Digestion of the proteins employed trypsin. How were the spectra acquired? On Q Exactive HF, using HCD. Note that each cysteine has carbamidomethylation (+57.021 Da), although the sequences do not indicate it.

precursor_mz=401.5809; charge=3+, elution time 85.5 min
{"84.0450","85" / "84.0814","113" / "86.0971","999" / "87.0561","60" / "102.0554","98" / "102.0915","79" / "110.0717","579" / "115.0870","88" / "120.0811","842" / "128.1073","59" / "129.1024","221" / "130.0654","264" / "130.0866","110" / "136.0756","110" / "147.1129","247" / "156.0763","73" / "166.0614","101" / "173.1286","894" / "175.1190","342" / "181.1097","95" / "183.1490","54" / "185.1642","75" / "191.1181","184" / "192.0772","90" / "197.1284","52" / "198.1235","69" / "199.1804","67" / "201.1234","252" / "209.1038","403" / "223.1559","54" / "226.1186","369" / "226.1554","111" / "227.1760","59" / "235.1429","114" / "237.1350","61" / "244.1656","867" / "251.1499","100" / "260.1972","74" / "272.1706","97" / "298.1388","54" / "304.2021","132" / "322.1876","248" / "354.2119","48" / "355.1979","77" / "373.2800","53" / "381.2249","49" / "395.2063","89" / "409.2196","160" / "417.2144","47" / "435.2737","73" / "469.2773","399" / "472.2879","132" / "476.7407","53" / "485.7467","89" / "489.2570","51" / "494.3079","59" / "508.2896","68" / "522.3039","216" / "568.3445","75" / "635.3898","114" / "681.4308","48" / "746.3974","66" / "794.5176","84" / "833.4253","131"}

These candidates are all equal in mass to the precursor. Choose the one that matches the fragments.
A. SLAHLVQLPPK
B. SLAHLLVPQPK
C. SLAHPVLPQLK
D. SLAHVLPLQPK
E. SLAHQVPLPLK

B; SLAHLLVPQPK. Counting the matched b and y ions gives 7 for A, 11 for B, 5 for C, 6 for D and 5 for E.

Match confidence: very high
Labelled peaks: immonium L/I at 86.0971 | a2 at 173.1286 | y2 at 244.1656 | immonium H at 110.0717 | internal AH at 209.1038 | y4 at 469.2773 | internal PQ at 226.1186 | b2 at 201.1234 | internal LAH at 322.1876 | y1 at 147.1129 | y1-H2O at 129.1024 | b5 at 522.3039 | b4 at 409.2196 | y4²⁺ at 235.1429 | b6 at 635.3898 | immonium K-NH3 at 84.0814 | y2-H2O at 226.1554 | y1-NH3 at 130.0866 | internal HL at 251.1499 | internal AH-CO at 181.1097 | immonium Q-NH3 at 84.0450 | y7 at 794.5176 | y3-NH3 at 355.1979 | y5 at 568.3445 | internal LAHL at 435.2737 | internal PQ-CO at 198.1235 | internal LL-CO at 199.1804 | a5 at 494.3079 | internal LL at 227.1760 | internal HL-CO at 223.1559 | internal VP at 197.1284 | a4 at 381.2249 | y3-H2O at 354.2119 | y6 at 681.4308